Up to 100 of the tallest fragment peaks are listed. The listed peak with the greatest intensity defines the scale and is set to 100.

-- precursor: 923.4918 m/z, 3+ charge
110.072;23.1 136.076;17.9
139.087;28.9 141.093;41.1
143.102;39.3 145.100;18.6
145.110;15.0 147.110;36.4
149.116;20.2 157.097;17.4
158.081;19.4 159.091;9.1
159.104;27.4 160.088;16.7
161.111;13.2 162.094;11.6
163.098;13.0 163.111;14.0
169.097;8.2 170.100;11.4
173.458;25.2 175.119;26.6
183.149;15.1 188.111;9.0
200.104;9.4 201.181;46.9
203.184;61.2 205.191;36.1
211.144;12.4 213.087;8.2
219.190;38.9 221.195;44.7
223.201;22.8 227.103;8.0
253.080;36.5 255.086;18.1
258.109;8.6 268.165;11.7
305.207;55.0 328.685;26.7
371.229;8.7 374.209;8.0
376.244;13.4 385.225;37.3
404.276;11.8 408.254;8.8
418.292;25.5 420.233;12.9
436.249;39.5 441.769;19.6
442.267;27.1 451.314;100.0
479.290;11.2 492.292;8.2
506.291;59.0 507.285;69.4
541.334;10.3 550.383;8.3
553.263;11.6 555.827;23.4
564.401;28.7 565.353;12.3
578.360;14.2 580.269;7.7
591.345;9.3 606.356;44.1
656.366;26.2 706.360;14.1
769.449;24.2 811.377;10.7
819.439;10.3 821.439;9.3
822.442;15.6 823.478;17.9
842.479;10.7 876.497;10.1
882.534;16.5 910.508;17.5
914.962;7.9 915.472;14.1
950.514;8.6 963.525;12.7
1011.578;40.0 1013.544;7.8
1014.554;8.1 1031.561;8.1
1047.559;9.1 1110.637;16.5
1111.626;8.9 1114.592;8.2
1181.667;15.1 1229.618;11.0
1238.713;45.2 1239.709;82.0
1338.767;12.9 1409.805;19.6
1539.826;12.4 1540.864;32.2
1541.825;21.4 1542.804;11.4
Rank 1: (+304.21)-HVDLLEVAQETDGFSGSDLK(+304.21) (99%)
Chemical formula: C107[13C]14H194N30[15N]2O41
Precursor error: +1.7 ppm
Matched intensity: 27%
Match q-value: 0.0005
Stretches of unproven order: Q9-T11, G13-F14, G16-D18
Ion assignments:
m/z 110.072: imm(H)
m/z 328.685: b3^2
m/z 385.225: b4^2
m/z 441.769: b5^2
m/z 442.267: b1
m/z 451.314: y1
m/z 506.291: b6^2
m/z 541.334: b2
m/z 555.827: b7^2
m/z 564.401: y2
m/z 591.345: b8^2
m/z 656.366: b3
m/z 769.449: b4
m/z 823.478: y5
m/z 882.534: b5
m/z 910.508: y6
m/z 1011.578: b6
m/z 1110.637: b7
m/z 1114.592: y8
m/z 1181.667: b8
m/z 1229.618: y9
m/z 1539.826: b11

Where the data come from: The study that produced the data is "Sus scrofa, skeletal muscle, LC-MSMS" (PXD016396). The sample comes from Sus scrofa domesticus. Experimental condition: run type: fraction series; strain: Duroc x Landrace x Large White crossbred; material: longissimus dorsi skeletal muscle; multiplexed diets: control (1.31% lysine), lysine deficiency (0.83% lysine), lysine rescue, pooled reference; fraction: 10. The sample was digested using trypsin. Peptides were fragmented with HCD and the spectra were recorded on Orbitrap Fusion.